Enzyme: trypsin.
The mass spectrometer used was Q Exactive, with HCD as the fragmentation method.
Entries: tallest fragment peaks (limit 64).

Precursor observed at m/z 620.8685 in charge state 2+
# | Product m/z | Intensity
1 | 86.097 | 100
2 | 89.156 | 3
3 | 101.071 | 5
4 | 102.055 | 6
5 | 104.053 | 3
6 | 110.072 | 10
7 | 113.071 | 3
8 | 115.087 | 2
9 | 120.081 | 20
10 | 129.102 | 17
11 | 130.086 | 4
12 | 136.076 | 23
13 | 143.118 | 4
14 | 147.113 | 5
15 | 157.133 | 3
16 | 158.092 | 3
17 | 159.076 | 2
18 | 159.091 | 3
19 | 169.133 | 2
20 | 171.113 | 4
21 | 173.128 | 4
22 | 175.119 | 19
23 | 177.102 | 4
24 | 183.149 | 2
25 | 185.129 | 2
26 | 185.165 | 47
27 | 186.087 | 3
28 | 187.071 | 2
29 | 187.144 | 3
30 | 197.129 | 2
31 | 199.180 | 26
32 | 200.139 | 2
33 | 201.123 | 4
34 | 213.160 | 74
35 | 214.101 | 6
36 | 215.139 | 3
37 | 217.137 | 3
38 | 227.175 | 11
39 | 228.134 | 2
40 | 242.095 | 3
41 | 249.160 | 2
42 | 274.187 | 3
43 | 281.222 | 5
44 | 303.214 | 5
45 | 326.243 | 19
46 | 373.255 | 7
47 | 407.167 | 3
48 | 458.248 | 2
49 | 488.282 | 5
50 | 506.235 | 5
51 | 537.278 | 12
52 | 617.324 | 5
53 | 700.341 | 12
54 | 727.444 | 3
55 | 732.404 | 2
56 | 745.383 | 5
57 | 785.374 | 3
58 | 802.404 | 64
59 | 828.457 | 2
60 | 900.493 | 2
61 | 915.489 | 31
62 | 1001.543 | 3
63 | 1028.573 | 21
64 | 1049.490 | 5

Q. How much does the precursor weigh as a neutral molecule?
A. 1239.722 Da, i.e. (m/z − 1.00728) × 2.

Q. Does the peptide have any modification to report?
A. No, nothing to report.

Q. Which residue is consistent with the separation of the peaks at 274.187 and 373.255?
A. The gap comes to 99.068. The residue that fits is valine (V), residue mass 99.068.

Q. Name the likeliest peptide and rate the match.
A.
1) VLLIGQEDVVR	confident, 99%

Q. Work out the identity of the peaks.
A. 175.119 [y1], 274.187 [y2], 373.255 [y3], 488.282 [y4], 617.324 [y5], 745.383 [y6], 802.404 [y7], 915.489 [y8], 458.248 [y8++], 1028.573 [y9], 213.160 [b2], 326.243 [b3], 158.092 [y1-NH3], 785.374 [y7-NH3], 185.165 [a2], 143.118 [internal IG-CO], 171.113 [internal IG], 186.087 [internal GQ], 199.180 [internal LL-CO], 227.175 [internal LL], 86.097 [imm. L/I], 101.071 [imm. Q], 102.055 [imm. E]

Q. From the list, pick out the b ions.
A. b2 and b3.